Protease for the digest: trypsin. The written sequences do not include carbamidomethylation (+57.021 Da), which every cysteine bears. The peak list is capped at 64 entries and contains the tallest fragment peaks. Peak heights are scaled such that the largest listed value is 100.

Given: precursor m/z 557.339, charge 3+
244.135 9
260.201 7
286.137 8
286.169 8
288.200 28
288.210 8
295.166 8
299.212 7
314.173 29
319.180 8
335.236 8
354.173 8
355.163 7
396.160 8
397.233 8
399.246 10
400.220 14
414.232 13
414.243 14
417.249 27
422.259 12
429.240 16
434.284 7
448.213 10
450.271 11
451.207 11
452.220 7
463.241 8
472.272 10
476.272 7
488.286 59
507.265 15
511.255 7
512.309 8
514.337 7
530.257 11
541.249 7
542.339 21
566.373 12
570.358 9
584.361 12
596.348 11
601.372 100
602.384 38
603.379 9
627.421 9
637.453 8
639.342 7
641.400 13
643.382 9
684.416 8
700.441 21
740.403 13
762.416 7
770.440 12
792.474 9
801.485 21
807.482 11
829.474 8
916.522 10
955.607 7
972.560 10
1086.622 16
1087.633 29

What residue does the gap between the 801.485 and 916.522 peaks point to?
They sit 115.037 apart, and that matches aspartate (D) (residue mass 115.027).

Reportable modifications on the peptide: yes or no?
No, there is none to report.

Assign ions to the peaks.
y3 = 417.25 | y4 = 488.29 | y5 = 601.37 | y6 = 700.44 | y7 = 801.49 | y8 = 916.52 | y10 = 1086.62 | b6 = 641.40 | y3-NH3 = 400.22 | b5-H2O = 566.37 | int. KGI = 299.21 | int. LAE = 314.17 | int. IDTV = 429.24

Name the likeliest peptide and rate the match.
VIDKKGIDTVLAELR
Est. probability: 0.99

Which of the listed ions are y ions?
y3, y4, y5, y6, y7, y8 and y10.

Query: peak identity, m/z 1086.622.
Peak m/z 1086.622 -> y10: the last 10 residues (GIDTVLAELR), charge 1+.

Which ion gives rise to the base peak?
The peak at m/z 601.372 is y5: the last 5 residues (LAELR), charge 1+.